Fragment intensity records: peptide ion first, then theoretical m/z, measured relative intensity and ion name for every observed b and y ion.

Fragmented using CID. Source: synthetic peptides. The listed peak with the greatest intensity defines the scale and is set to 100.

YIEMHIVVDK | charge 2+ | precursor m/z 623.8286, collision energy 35
ion at 262.140, 9 (y2)
ion at 277.155, 16 (b2)
ion at 355.713, 3 (y6²⁺)
ion at 361.208, 11 (y3)
ion at 406.197, 12 (b3)
ion at 421.234, 3 (y7²⁺)
ion at 460.277, 15 (y4)
ion at 485.755, 22 (y8²⁺)
ion at 493.262, 2 (b8²⁺)
ion at 537.238, 3 (b4)
ion at 542.297, 22 (y9²⁺)
ion at 573.361, 16 (y5)
ion at 674.297, 9 (b5)
ion at 710.420, 33 (y6)
ion at 787.381, 14 (b6)
ion at 841.460, 38 (y7)
ion at 886.449, 18 (b7)
ion at 970.503, 100 (y8)
ion at 985.518, 17 (b8)
ion at 1083.587, 3 (y9)
ion at 1100.544, 15 (b9)

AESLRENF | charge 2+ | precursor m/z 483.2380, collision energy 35
ion at 166.086, 14 (y1)
ion at 201.087, 39 (b2)
ion at 280.129, 6 (y2)
ion at 288.119, 6 (b3)
ion at 383.198, 18 (y6²⁺)
ion at 400.698, 19 (b7²⁺)
ion at 401.203, 13 (b4)
ion at 409.172, 49 (y3)
ion at 447.719, 5 (y7²⁺)
ion at 557.304, 10 (b5)
ion at 565.273, 16 (y4)
ion at 678.357, 10 (y5)
ion at 686.347, 9 (b6)
ion at 765.389, 100 (y6)
ion at 800.390, 23 (b7)

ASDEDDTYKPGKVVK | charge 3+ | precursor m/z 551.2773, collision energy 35
ion at 159.076, 1 (b2)
ion at 314.213, 1 (y6²⁺)
ion at 510.316, 2 (y9²⁺)
ion at 567.830, 3 (y10²⁺)
ion at 625.343, 10 (y11²⁺)
ion at 627.419, 3 (y6)
ion at 689.864, 16 (y12²⁺)
ion at 747.378, 100 (y13²⁺)
ion at 753.360, 1 (b14²⁺)
ion at 790.894, 15 (y14²⁺)

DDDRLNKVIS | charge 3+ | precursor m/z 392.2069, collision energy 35
ion at 219.134, 4 (y2)
ion at 231.061, 17 (b2)
ion at 251.598, 3 (b4²⁺)
ion at 280.674, 2 (y5²⁺)
ion at 308.140, 3 (b5²⁺)
ion at 337.216, 2 (y6²⁺)
ion at 346.088, 3 (b3)
ion at 365.162, 4 (b6²⁺)
ion at 415.266, 7 (y7²⁺)
ion at 429.209, 2 (b7²⁺)
ion at 446.297, 4 (y4)
ion at 472.780, 100 (y8²⁺)
ion at 478.743, 14 (b8²⁺)
ion at 502.189, 4 (b4)
ion at 530.293, 18 (y9²⁺)
ion at 535.285, 40 (b9²⁺)
ion at 560.340, 9 (y5)
ion at 615.273, 2 (b5)
ion at 729.316, 4 (b6)
ion at 857.411, 1 (b7)

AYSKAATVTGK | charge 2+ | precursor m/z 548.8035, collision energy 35
ion at 204.134, 17 (y2)
ion at 235.108, 11 (b2)
ion at 288.671, 11 (y6²⁺)
ion at 305.182, 22 (y3)
ion at 322.140, 6 (b3)
ion at 388.237, 11 (y8²⁺)
ion at 431.753, 83 (y9²⁺)
ion at 447.240, 6 (b9²⁺)
ion at 450.235, 11 (b4)
ion at 475.751, 11 (b10²⁺)
ion at 505.298, 17 (y5)
ion at 513.285, 11 (y10²⁺)
ion at 521.272, 22 (b5)
ion at 576.335, 50 (y6)
ion at 592.309, 11 (b6)
ion at 647.372, 100 (y7)
ion at 775.467, 17 (y8)
ion at 792.425, 17 (b8)
ion at 862.499, 56 (y9)
ion at 893.473, 17 (b9)
ion at 950.494, 17 (b10)

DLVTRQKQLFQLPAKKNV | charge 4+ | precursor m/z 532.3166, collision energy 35
ion at 229.118, 9 (b2)
ion at 328.187, 9 (b3)
ion at 360.224, 1 (y3)
ion at 385.250, 1 (y7²⁺)
ion at 429.234, 2 (b4)
ion at 453.258, 2 (b11³⁺)
ion at 471.957, 2 (y12³⁺)
ion at 485.277, 4 (b8²⁺)
ion at 488.319, 2 (y4)
ion at 514.644, 5 (y13³⁺)
ion at 522.814, 7 (y9²⁺)
ion at 541.819, 1 (b9²⁺)
ion at 559.356, 1 (y5)
ion at 566.677, 5 (y14³⁺)
ion at 579.356, 6 (y10²⁺)
ion at 585.336, 3 (b5)
ion at 600.360, 52 (y15³⁺)
ion at 615.354, 6 (b10²⁺)
ion at 632.379, 6 (b16³⁺)
ion at 633.383, 100 (y16³⁺)
ion at 643.385, 7 (y11²⁺)
ion at 656.409, 24 (y6)
ion at 671.077, 17 (y17³⁺)
ion at 679.383, 13 (b11²⁺)
ion at 707.432, 1 (y12²⁺)
ion at 713.394, 3 (b6)
ion at 735.925, 6 (b12²⁺)
ion at 769.493, 3 (y7)
ion at 784.451, 1 (b13²⁺)
ion at 841.489, 4 (b7)
ion at 884.017, 2 (b15²⁺)